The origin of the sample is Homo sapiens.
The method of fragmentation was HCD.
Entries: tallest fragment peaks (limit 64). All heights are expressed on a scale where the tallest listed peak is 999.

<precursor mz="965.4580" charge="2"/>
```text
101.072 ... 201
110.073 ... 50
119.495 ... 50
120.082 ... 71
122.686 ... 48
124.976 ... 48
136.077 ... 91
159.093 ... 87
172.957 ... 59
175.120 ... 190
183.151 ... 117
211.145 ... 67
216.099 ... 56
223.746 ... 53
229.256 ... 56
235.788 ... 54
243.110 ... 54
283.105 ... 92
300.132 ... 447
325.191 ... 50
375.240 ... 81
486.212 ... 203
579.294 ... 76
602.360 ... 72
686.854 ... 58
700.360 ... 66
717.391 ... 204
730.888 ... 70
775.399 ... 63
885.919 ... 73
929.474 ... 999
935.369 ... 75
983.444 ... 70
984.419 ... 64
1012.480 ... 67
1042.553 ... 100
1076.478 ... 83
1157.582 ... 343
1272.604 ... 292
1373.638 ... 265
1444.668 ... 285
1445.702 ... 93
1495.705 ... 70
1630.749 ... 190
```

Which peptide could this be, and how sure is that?
1. NGQWATDDIPDDLNSIR | very high, 99%

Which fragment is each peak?
imm Q (101.07), imm W (159.09), y1 (175.12), internal IP-CO (183.15), internal IP (211.15), b3-NH3 (283.11), b3 (300.13), y3 (375.24), b4 (486.21), y10++ (579.29), y5 (602.36), y6-NH3 (700.36), y6 (717.39), y8 (929.47), b9-NH3 (984.42), y9 (1042.55), y10 (1157.58), y11 (1272.60), y12 (1373.64), y13 (1444.67), y14 (1630.75)